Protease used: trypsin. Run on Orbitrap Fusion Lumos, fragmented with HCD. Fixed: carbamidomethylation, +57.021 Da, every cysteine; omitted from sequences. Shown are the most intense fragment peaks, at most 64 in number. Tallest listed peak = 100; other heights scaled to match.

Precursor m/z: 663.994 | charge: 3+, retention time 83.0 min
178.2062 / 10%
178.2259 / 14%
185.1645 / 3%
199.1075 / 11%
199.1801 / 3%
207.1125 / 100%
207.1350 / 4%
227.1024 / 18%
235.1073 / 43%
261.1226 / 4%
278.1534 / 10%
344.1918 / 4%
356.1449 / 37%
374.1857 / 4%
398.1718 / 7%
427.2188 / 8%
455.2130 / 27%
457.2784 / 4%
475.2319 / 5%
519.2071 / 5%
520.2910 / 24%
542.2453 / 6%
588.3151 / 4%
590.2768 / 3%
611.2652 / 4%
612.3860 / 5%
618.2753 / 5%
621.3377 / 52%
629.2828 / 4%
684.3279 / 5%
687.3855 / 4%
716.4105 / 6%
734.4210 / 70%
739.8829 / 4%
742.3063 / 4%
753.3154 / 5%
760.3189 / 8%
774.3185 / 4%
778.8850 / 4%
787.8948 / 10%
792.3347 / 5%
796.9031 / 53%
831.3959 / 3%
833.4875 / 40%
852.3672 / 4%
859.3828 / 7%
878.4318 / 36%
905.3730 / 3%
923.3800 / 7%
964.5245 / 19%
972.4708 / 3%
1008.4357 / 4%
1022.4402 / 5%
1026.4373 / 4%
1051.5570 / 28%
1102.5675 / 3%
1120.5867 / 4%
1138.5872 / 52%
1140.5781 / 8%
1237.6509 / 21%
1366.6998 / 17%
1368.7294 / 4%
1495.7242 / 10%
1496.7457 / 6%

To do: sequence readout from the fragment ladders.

The precursor is at m/z 663.994, its charge is 3+, and its neutral mass is 1988.960 Da.

y fragments, read from the C-terminus, starting with one water and one proton (19.018):
y2 278.1534: +259.1356 = maybe K + M; order not shown
y? 520.2910: +242.1376 = maybe E + L/I, or K + N; order not shown
y? 621.3377: +101.0467 = T
y? 734.4210: +113.0833 = L/I
y? 833.4875: +99.0665 = V
y? 964.5245: +131.0370 = M
y? 1051.5570: +87.0325 = S
y? 1138.5872: +87.0302 = S
y? 1237.6509: +99.0637 = V
y? 1366.6998: +129.0489 = E
y? 1495.7242: +129.0244 = E
Taking the last y ion from MH+ leaves 494.24 = residues not identified by this step

The b series is read from the N-terminus and starts from a proton (1.007):
b2 235.1073: +234.1000 = maybe A + Y, or F + S, or H + P; order not shown
b3 398.1718: +163.0645 = Y
b? 753.3154: +355.1436 = residues not identified by this step
b? 852.3672: +99.0518 = V
b? 1026.4373: +174.0701 = maybe S + S

Joining the ladders at b 398.1718 and y 1495.7242: 97.08 = P

What the steps support is [gap 234.1000]YPEEVSSMVLT[gap 242.1376][gap 259.1356]; they leave the rest open. Leu and Ile weigh the same, so both are written L.

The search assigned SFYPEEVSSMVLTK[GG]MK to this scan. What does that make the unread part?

234.1000 Da is SF, whose residues add up to 234.100.
242.1376 Da is K[GG], whose residues add up to 242.138.
259.1356 Da is MK, whose residues add up to 259.135.
Whole peptide: calculated 1988.959 Da, measured 1988.960.

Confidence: 99%
Assignments: internal-PE-CO (199.11) | a2 (207.11) | internal-PE (227.10) | b2 (235.11) | y2-NH3 (261.12) | y2 (278.15) | internal-TK[GG] (344.19) | internal-PEE (356.14) | internal-K[GG]M (374.19) | b3 (398.17) | internal-PEEV (455.21) | internal-LTK[GG] (457.28) | internal-TK[GG]M (475.23) | internal-YPEE (519.21) | y3 (520.29) | internal-PEEVS (542.25) | internal-LTK[GG]M (588.32) | y4 (621.34) | y5-H2O (716.41) | y5 (734.42) | b6 (753.32) | y13-H2O++ (787.89) | y13++ (796.90) | y6 (833.49) | b7 (852.37) | y14++ (878.43) | y7 (964.52) | b9-H2O (1008.44) | b9 (1026.44) | y8 (1051.56) | y9-H2O (1120.59) | y9 (1138.59) | y10 (1237.65) | y11 (1366.70) | y12 (1495.72)